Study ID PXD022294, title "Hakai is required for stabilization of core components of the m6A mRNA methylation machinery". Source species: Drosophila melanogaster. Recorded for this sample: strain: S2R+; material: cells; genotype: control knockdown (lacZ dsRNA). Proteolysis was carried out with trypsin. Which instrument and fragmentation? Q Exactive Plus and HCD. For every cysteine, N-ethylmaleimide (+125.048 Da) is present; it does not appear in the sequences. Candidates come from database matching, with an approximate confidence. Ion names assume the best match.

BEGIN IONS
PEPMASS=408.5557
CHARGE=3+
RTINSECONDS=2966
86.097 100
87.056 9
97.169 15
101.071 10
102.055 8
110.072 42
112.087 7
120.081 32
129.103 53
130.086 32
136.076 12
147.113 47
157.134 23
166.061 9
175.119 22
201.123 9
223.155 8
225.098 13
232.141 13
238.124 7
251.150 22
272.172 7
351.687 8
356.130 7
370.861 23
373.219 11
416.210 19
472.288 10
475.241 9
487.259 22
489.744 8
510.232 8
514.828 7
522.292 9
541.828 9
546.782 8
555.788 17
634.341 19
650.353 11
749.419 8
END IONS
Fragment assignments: 147.113 y1 +K, 522.292 y4 +EFV, 650.353 y5 +Q, 749.419 y6 +V, 487.259 y8^2+ +SH, 555.788 y9^2+ +H, 370.861 y9^3+, 251.150 b2 +LH, 475.241 b4 +SH, 238.124 b4^2+, 351.687 b6^2+ +VQ, 416.210 b7^2+ +E, 489.744 b8^2+ +F, 129.103 y1-18, 130.086 y1-17, 546.782 y9-18^2+, 223.155 a2, 225.098 internal HS, 86.097 L/I immonium, 101.071 Q immonium, 102.055 E immonium, 110.072 H immonium, 120.081 F immonium
Proposed peptide: LHSHVQEFVK 0.99
Chemical formula: C56H86N16O15; Mass error: -0.5 ppm; Backbone bonds with an ion: 8 of 9; Protein: Receptor-mediated endocytosis protein 6 homolog (CG1657, Q9VZ08); Protein's organism: Drosophila melanogaster; Measured neutral mass: 1222.645 Da; Residues whose order the peaks leave open: S3-H4